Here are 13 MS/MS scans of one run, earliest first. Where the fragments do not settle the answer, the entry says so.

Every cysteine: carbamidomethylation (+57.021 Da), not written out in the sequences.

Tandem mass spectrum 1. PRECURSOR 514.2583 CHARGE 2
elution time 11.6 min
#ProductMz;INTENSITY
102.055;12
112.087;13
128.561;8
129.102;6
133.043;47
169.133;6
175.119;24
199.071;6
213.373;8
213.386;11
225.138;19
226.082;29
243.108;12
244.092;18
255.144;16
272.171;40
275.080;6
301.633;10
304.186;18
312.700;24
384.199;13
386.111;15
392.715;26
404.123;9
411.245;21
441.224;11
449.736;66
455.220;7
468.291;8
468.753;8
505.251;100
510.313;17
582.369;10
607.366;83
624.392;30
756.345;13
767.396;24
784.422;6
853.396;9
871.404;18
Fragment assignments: prec-H2O(2+) at 505.251 | y5-NH3 at 607.366 | y7(2+) at 449.736 | Imm-C(cam) at 133.043 | y2 at 272.171 | y5 at 624.392 | b2-H2O at 226.082 | y6(2+) at 392.715 | y5(2+) at 312.700 | y1 at 175.119 | y6-NH3 at 767.396 | y3-NH3 at 411.245 | b2 at 244.092 | y5-NH3(2+) at 304.186 | y4-NH3 at 510.313 | y2-NH3 at 255.144 | b3-H2O at 386.111 | b6 at 756.345 | Imm-R-NH3 at 112.087 | y6-NH3(2+) at 384.199 | a1 at 102.055 | y7-NH3(2+) at 441.224 | b3 at 404.123 | b7 at 853.396 | internal NC at 275.080 | y6 at 784.422
Rank 1: ENCPVRPR
Confidence: secure, 99%
Explained intensity: 83%
Backbone bonds with an ion: 5 of 7
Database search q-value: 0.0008
Observed mass: 1026.502 Da

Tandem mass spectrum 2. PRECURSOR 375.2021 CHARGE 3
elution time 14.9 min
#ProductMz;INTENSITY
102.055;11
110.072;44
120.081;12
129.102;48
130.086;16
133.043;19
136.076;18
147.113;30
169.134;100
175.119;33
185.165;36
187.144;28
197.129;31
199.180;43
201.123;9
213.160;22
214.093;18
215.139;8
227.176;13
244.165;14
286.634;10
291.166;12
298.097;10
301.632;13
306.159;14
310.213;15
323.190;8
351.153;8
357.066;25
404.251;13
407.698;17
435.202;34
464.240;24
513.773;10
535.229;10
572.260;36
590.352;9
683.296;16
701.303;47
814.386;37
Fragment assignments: a2 at 169.134 | y1-H2O at 129.102 | y5 at 701.303 | Imm-H at 110.072 | internal LI-CO at 199.180 | y6 at 814.386 | y4 at 572.260 | internal VL-CO at 185.165 | y3 at 435.202 | b2 at 197.129 | y1 at 147.113 | y7(2+) at 464.240 | internal VL at 213.160 | Imm-C(cam) at 133.043 | y6(2+) at 407.698 | y5-H2O at 683.296 | y1-NH3 at 130.086 | b3 at 310.213 | internal LI at 227.176 | Imm-E at 102.055 | y4(2+) at 286.634 | internal HC at 298.097 | y8(2+) at 513.773 | y5(2+) at 351.153
Rank 1: PVLIEHCQK
Confidence: secure, 99%
Explained intensity: 74%
Backbone bonds with an ion: 7 of 8
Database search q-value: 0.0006
Observed mass: 1122.584 Da

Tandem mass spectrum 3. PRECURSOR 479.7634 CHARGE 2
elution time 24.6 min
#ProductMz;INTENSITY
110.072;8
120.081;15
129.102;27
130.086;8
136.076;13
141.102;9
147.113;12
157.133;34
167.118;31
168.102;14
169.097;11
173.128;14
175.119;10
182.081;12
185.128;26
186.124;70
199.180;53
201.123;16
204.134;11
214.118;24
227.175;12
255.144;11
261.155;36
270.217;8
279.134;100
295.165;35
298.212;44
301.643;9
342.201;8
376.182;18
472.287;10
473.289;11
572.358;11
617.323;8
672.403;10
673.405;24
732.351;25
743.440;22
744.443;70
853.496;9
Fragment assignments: a2 at 199.180 | y2 at 261.155 | y1-H2O at 129.102 | y6 at 732.351 | y3 at 376.182 | y1 at 147.113 | b2 at 227.175 | b3 at 342.201 | y5 at 617.323 | y1-NH3 at 130.086
Rank 1: LLDLQN[Deamidated]NK
Confidence: probable, 95%
Explained intensity: 23%
Backbone bonds with an ion: 5 of 7
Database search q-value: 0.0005
Observed mass: 957.512 Da

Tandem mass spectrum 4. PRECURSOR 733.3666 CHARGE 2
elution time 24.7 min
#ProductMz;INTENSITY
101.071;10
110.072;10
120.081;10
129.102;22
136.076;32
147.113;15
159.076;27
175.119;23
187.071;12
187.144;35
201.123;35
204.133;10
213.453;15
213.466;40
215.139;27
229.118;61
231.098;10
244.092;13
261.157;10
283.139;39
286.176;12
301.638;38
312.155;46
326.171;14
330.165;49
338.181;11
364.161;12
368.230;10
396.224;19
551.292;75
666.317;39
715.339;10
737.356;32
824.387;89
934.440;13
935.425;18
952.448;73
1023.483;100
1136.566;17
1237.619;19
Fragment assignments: y9 at 1023.483 | y7 at 824.387 | y4 at 551.292 | y8 at 952.448 | b2 at 229.118 | b3 at 330.165 | b3-H2O at 312.155 | y5 at 666.317 | a2 at 201.123 | internal TL-CO at 187.144 | Imm-Y at 136.076 | y6 at 737.356 | internal TL at 215.139 | internal SA at 159.076 | y1 at 175.119 | y11 at 1237.619 | y8-NH3 at 935.425 | y10 at 1136.566 | y8-H2O at 934.440 | internal AN[Deamidated] at 187.071 | internal TLA at 286.176 | y2 at 338.181 | Imm-Q at 101.071 | internal ET at 231.098
Rank 1: VETLAQSAN[Deamidated]NVYR
Confidence: probable, 95%
Explained intensity: 75%
Backbone bonds with an ion: 10 of 12
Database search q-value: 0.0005
Species: Xenopus laevis
Observed mass: 1464.719 Da

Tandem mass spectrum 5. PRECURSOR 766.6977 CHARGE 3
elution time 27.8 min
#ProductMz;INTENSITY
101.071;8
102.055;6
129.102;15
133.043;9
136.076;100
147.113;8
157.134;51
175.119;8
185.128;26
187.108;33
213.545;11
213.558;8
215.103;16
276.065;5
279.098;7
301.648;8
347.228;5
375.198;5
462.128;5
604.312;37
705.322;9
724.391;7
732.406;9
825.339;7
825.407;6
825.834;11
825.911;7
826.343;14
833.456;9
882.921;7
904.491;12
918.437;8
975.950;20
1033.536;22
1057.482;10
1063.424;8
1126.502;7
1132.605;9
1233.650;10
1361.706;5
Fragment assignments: Imm-Y at 136.076 | a2 at 157.134 | y5 at 604.312 | b2 at 185.128 | y9 at 1033.536 | y17(2+) at 975.950 | y1-H2O at 129.102 | y8 at 904.491 | y18(2+) at 1057.482 | y11 at 1233.650 | y18(3+) at 705.322 | y10 at 1132.605 | y6 at 732.406 | y7 at 833.456 | Imm-C(cam) at 133.043 | y1 at 147.113 | y16(2+) at 918.437 | Imm-Q at 101.071 | internal YN[Deamidated] at 279.098 | y15(2+) at 882.921 | y14(2+) 13C at 825.911 | Imm-E at 102.055 | y14(2+) at 825.407 | y3 at 347.228 | y12 at 1361.706 | internal DC at 276.065 | internal N[Deamidated]ADC at 462.128
Rank 1: ALYN[Deamidated]ADCQQTVEATKPCSLK
Confidence: secure, 99%
Explained intensity: 75%
Backbone bonds with an ion: 15 of 19
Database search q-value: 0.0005
Observed mass: 2297.071 Da

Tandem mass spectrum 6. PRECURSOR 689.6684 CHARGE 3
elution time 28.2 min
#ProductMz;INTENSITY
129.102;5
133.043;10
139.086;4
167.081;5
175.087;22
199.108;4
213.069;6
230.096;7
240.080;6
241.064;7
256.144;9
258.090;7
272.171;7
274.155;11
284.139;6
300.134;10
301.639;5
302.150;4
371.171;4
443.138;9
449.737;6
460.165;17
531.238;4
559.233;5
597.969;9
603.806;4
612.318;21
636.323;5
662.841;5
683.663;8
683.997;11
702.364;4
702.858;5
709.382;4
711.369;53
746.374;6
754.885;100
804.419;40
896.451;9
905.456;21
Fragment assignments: y13(2+) at 754.885 | y12(2+) at 711.369 | y14(2+) at 804.419 | y15(2+) at 905.456 | y10(2+) at 612.318 | b3 at 460.165 | internal W[Oxidation]V-CO at 274.155 | prec-NH3(3+) at 683.997 | internal PW[Oxidation] at 300.134 | a1 at 133.043 | y15-H2O(2+) at 896.451 | prec-H2O(3+) at 683.663 | a2 at 230.096 | b2 at 258.090 | y2 at 272.171 | y7(2+) at 449.737 | b2-H2O at 240.080 | y13-NH3(2+) at 746.374 | b4 at 559.233 | y16(3+) at 636.323 | y12-NH3(2+) at 702.858 | y11(2+) at 662.841 | internal PT at 199.108 | y10-NH3(2+) at 603.806 | a4 at 531.238 | y12-H2O(2+) at 702.364 | internal W[Oxidation]V at 302.150
Rank 1: CPW[Oxidation]VSPTPVENCPVRPR
Confidence: probable, 90%
Explained intensity: 81%
Backbone bonds with an ion: 9 of 16
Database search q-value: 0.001
Observed mass: 2065.983 Da

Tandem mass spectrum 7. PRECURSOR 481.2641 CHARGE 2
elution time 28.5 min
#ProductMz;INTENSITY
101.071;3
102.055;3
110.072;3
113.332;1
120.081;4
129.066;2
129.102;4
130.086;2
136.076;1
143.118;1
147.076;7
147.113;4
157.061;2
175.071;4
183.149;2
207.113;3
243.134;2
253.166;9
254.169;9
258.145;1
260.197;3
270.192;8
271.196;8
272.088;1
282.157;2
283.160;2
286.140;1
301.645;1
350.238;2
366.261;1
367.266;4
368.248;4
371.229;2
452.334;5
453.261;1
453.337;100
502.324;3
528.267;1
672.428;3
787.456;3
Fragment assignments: a2 at 147.076 | y1-H2O at 129.102 | b2 at 175.071 | y1 at 147.113 | y2 at 260.197 | y7 at 787.456 | Imm-E at 102.055 | y4 at 502.324 | y6 at 672.428 | b2-H2O at 157.061 | y1-NH3 at 130.086 | y3-H2O at 371.229 | b3-H2O at 272.088
Rank 1: SSN[Deamidated]GILEIK
Confidence: probable, 90%
Explained intensity: 18%
Backbone bonds with an ion: 5 of 8
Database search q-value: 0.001
Observed mass: 960.514 Da

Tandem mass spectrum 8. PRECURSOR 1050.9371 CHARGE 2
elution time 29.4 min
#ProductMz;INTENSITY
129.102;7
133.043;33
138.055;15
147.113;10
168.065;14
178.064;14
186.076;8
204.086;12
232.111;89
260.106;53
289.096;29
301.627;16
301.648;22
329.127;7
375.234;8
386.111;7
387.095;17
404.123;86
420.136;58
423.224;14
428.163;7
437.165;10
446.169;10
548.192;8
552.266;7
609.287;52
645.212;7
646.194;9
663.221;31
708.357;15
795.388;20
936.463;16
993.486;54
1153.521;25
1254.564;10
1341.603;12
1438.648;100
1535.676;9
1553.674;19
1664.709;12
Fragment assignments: y13 at 1438.648 | a2 at 232.111 | internal CQD at 404.123 | b3 at 420.136 | y9 at 993.486 | b2 at 260.106 | y5 at 609.287 | a1 at 133.043 | b5 at 663.221 | internal CQ at 289.096 | y10 at 1153.521 | y7 at 795.388 | y14 at 1553.674 | y6 at 708.357 | y3 at 423.224 | y15-NH3 at 1664.709 | y12 at 1341.603 | y1 at 147.113 | y11 at 1254.564 | internal PSTC at 446.169 | y14-H2O at 1535.676 | b5-NH3 at 646.194 | b4 at 548.192 | y4 at 552.266 | y1-H2O at 129.102 | b5-H2O at 645.212
Rank 1: CVCQDPSTCPTSVGEFEK
Confidence: secure, 99%
Explained intensity: 82%
Backbone bonds with an ion: 14 of 17
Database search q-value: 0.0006
Observed mass: 2099.860 Da

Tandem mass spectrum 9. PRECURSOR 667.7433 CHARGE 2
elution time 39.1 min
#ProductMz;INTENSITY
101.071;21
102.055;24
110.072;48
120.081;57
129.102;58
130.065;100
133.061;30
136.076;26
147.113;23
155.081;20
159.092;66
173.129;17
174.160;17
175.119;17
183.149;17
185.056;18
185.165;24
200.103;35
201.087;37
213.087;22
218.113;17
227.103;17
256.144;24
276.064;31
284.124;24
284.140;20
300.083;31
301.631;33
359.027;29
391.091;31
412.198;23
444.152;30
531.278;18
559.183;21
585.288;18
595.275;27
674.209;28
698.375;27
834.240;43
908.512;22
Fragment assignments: Imm-W at 159.092 | b7 at 834.240 | y2-NH3 at 201.087 | y2-H2O at 200.103 | b2 at 276.064 | b3 at 391.091 | internal PGEC at 444.152 | b6 at 674.209 | internal PGE at 284.124 | Imm-E at 102.055 | internal PWQ at 412.198 | Imm-Q at 101.071 | y2 at 218.113
Rank 1: DCDPGECPWQA
Confidence: secure, 99%
Explained intensity: 34%
Backbone bonds with an ion: 5 of 10
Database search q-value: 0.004
Species: Xenopus laevis
Observed mass: 1333.472 Da

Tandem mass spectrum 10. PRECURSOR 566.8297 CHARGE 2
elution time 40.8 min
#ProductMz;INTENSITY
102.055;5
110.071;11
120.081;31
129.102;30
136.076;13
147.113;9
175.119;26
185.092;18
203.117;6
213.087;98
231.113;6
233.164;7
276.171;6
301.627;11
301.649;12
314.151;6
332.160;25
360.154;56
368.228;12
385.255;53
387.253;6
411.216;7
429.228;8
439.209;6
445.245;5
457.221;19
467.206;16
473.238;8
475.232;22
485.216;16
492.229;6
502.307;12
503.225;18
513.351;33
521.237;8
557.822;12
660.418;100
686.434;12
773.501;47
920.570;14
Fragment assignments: y5 at 660.418 | b2 at 213.087 | b3 at 360.154 | y3 at 385.255 | y6 at 773.501 | y4 at 513.351 | Imm-F at 120.081 | y1 at 175.119 | a3 at 332.160 | a2 at 185.092 | y7 at 920.570 | y3-NH3 at 368.228 | prec-H2O(2+) at 557.822 | b4 at 473.238 | internal FK at 276.171 | y6(2+) at 387.253 | a4 at 445.245 | Imm-E at 102.055
Rank 1: [Delta:H(2)C(2)]-EGFIFKPLR
Confidence: probable, 85%
Explained intensity: 68%
Backbone bonds with an ion: 6 of 8
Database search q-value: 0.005
Observed mass: 1131.645 Da

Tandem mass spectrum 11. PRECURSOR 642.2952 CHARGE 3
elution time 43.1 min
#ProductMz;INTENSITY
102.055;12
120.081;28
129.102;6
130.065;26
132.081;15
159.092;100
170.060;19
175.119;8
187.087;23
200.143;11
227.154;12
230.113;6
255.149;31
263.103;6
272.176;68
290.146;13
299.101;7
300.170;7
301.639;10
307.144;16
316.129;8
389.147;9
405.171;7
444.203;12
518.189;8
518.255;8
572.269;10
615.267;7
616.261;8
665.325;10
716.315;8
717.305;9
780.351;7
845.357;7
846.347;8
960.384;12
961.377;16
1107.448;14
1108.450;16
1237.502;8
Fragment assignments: Imm-F at 120.081 | y2 at 290.146 | Imm-E at 102.055 | b5 at 572.269 | y5 at 665.325 | y4 at 518.255 | y1 at 175.119 | y3 at 405.171 | y6 at 780.351 | b2 at 230.113
Rank 1: TQENVVLSNCN[Deamidated]FLDDR
Confidence: probable, 95%
Explained intensity: 18%
Backbone bonds with an ion: 8 of 15
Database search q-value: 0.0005
Observed mass: 1923.864 Da

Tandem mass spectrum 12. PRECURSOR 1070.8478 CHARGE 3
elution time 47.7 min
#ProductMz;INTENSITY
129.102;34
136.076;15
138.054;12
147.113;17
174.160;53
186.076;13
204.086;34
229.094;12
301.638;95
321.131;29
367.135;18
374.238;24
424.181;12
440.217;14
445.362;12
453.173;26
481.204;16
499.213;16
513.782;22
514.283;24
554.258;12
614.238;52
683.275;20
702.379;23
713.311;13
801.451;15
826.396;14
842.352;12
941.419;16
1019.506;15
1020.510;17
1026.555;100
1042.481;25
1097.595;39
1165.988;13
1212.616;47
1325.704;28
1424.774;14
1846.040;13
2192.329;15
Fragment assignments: y9 at 1026.555 | y11 at 1212.616 | y10 at 1097.595 | y1-H2O at 129.102 | y12 at 1325.704 | b10 at 1042.481 | y9(2+) 13C at 514.283 | y3 at 374.238 | y6 at 702.379 | y9(2+) at 513.782 | b7-H2O at 683.275 | y1 at 147.113 | internal PSGAGE at 499.213 | y20(2+) at 1019.506 | y7 at 801.451 | y13 at 1424.774 | internal PQVDN at 554.258 | internal NN at 229.094
Rank 1: ESQGNNAELVEPSGAGEDVLDAPQVDNVNLK picked at isotope +2
Confidence: probable, 90%
Explained intensity: 49%
Backbone bonds with an ion: 11 of 30
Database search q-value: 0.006
Observed mass: 3209.522 Da (M+2 peak)

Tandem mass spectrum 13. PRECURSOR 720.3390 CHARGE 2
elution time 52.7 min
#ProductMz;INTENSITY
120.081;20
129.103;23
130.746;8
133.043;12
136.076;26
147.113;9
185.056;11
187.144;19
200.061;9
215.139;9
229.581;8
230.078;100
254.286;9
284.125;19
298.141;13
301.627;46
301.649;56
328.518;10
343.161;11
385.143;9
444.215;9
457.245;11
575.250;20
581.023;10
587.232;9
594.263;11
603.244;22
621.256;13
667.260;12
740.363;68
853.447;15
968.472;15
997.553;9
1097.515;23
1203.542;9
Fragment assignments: b2 at 230.078 | y6 at 740.363 | Imm-Y at 136.076 | y9 at 1097.515 | y1-H2O at 129.103 | Imm-F at 120.081 | internal PAD at 284.125 | y8 at 968.472 | y7 at 853.447 | y3 at 457.245 | b3 at 343.161 | b5 at 587.232 | y1 at 147.113
Rank 1: NN[Deamidated]IEDIPADYFK
Confidence: uncertain, 60%
Lower-ranked matches: N[Deamidated]NIEDIPADYFK (uncertain, 40%)
Species: Xenopus laevis
Observed mass: 1438.663 Da

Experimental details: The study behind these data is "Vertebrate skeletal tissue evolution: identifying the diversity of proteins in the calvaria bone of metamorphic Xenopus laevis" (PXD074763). The sample was sourced from Xenopus laevis. Enzymatic digestion was performed using trypsin. The spectra come from Q Exactive HF-X, and fragmentation was by HCD.